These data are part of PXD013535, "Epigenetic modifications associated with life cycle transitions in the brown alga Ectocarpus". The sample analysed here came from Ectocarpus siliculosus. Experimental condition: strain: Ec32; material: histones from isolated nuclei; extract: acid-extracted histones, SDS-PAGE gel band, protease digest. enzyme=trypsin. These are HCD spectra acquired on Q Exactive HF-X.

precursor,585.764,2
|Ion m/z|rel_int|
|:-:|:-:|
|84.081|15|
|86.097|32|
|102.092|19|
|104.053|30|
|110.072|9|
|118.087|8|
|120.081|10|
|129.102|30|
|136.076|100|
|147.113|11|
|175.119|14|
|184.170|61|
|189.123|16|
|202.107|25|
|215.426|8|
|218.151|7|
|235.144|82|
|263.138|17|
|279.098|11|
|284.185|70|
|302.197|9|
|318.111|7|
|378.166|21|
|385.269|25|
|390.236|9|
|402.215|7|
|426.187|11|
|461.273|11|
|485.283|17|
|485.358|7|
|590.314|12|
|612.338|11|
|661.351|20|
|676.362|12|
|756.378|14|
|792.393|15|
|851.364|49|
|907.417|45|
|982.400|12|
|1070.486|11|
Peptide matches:
#1 GRGGSTGYDMAV, 65%
#2 none of these, 35%
Precursor neutral mass: 1169.513 Da
Marked peaks: 136.076 imm. Y, 851.364 b9, 104.053 imm. M, 189.123 y2, 982.400 b10, 426.187 b9^2, 118.087 y1, 318.111 int(DMA)